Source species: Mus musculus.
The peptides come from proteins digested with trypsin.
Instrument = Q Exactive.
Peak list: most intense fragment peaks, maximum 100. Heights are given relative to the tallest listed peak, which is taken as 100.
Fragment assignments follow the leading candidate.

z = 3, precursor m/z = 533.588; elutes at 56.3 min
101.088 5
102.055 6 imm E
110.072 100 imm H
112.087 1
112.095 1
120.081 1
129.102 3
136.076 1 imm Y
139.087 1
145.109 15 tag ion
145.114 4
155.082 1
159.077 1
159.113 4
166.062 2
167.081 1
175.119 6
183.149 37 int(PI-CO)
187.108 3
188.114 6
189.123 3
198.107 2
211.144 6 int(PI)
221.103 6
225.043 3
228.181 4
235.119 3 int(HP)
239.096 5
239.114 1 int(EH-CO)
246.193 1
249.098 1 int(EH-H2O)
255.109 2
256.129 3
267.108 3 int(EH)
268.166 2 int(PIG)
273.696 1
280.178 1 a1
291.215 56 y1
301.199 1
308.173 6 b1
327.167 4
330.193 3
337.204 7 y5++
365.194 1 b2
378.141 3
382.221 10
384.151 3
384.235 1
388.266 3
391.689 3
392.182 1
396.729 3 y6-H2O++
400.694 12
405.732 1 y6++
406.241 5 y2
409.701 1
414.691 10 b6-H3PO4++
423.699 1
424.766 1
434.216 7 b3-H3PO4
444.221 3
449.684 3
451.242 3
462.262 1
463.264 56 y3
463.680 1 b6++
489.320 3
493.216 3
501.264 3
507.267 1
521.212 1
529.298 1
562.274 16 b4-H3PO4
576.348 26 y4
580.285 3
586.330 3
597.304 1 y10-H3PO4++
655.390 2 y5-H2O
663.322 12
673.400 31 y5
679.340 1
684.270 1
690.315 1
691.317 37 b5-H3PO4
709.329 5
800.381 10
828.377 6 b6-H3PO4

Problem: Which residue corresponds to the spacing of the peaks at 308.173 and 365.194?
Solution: The spacing of 57.021 matches glycine (G), whose residue mass is 57.021.

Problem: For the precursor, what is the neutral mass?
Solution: 1597.742 Da, calculated as (m/z − 1.00728) × 3.

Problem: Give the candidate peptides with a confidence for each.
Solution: [+144.1021]-YGS[+79.9663]QEHPIGDK[+144.1021] - 0.99

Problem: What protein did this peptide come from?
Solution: Ras GTPase-activating protein 3 (Rasa3, Q60790), residues 807 to 817.